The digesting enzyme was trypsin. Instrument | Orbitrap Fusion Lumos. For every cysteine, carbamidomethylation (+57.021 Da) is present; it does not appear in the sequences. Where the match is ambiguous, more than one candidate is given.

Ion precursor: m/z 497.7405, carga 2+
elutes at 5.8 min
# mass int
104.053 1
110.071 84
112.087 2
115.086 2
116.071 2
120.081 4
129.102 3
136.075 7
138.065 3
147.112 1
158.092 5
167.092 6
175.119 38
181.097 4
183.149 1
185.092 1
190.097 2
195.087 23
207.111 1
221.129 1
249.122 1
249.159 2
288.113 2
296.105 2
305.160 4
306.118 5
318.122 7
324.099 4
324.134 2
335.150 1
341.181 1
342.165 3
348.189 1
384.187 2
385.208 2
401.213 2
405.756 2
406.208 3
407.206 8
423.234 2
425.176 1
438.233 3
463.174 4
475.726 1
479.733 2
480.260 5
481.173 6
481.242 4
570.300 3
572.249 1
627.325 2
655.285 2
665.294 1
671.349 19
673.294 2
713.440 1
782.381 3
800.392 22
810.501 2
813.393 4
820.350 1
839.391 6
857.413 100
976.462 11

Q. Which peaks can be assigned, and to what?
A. {"y1 +R": 175.119, "y3 +TF": 423.234, "y4 +F": 570.300, "y5 +T": 671.349, "y6 +E": 800.392, "y7 +G": 857.413, "b2 +HG": 195.087, "b4 +ET": 425.176, "b5 +F": 572.249, "b6 +T": 673.294, "y1-NH3": 158.092, "y2-NH3": 305.160, "y3-NH3": 406.208, "y6-H2O": 782.381, "b3-H2O": 306.118, "b6-H2O": 655.285, "a2": 167.092, "internal-TF-CO": 221.129, "internal-TF": 249.122, "imm H": 110.071, "imm R-NH3": 112.087, "imm F": 120.081}

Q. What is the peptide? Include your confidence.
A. {"HGETFTFR": 0.99}